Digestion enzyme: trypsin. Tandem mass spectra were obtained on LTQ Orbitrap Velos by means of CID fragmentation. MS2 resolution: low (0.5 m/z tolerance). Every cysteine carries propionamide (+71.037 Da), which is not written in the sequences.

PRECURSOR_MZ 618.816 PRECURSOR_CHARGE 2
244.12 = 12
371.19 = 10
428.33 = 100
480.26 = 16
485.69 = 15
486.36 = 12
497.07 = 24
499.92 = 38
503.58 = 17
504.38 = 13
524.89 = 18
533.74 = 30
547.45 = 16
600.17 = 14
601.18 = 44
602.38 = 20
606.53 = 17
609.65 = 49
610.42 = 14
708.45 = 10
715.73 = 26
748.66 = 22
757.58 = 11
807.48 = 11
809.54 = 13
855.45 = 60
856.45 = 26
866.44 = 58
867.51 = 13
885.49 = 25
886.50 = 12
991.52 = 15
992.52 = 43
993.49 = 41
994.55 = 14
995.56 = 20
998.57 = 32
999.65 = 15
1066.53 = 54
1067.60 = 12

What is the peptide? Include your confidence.
VAAEGTDIWFK [firm]

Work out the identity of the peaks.
ion	m/z
y3	480.26
y5	708.45
y6	809.54
y7	866.44
y8	995.56
y9	1066.53
y9++	533.74
b4	371.19
b5	428.33
y9-H2O++	524.89
precursor-H2O++	609.65
y7 13C	867.51
y9 13C	1067.60